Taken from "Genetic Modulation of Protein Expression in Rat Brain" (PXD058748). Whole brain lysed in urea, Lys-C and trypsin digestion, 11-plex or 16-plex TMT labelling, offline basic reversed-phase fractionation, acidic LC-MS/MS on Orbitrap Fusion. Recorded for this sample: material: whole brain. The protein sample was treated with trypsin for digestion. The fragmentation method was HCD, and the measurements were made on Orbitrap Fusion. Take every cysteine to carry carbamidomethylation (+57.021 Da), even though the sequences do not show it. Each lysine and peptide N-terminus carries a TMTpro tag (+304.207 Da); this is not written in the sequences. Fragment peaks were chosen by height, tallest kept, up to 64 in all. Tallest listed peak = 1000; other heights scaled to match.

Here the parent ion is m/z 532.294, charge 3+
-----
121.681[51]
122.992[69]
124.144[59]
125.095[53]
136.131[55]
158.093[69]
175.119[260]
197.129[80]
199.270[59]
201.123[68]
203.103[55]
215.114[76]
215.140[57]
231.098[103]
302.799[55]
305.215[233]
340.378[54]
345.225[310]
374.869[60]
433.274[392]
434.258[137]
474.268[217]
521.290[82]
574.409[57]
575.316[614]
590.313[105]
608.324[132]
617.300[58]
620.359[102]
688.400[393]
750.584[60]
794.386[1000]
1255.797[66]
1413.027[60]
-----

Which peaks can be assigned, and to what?
175.12 is y1 +R; 345.23 is y3 +IG; 474.27 is y4 +E; 575.32 is y5 +T; 688.40 is y6 +L; 434.26 is b1 +E; 521.29 is b2 +S; 608.32 is b3 +S; 794.39 is b5 +AD; 158.09 is y1-NH3; 215.11 is y2-NH3; 590.31 is b3-H2O; 197.13 is int(LT-H2O); 203.10 is int(TE-CO); 215.14 is int(LT); 231.10 is int(TE); 305.22 is whole tag

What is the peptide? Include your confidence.
ESSADILTEIGR - 99%

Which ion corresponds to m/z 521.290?
m/z 521.290 corresponds to b2, i.e. the first 2 residues (ES), charge 1+.

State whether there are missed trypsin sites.
There are none.